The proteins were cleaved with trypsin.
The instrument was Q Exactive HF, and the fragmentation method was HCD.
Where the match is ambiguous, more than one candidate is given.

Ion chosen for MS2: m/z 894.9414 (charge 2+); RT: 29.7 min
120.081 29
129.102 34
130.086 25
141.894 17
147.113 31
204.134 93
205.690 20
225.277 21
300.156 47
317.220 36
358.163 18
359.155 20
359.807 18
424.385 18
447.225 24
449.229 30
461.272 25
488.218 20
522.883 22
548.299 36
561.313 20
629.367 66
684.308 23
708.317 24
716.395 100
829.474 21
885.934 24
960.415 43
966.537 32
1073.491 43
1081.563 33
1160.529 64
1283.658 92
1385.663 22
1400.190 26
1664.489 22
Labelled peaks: y8 716.40, y2 204.13, y13 1283.66, y7 629.37, b11 1160.53, b10 1073.49, b9 960.42, y3 317.22, y1-18 129.10, y11 1081.56, y10 966.54, y1 147.11, Imm-F 120.08, y1-17 130.09, y5 461.27, prec-18(2+) 885.93, b7 708.32, b14-18(2+) 684.31, y9 829.47, b5-18 488.22, internal GDSV 359.16
Top candidate: FGDSVTTDHISPAGSIGK (near certain)
Mods: none; Monoisotopic mass: 1787.8690 Da; Precursor mass error: -0.4 ppm; Matched intensity: 71%; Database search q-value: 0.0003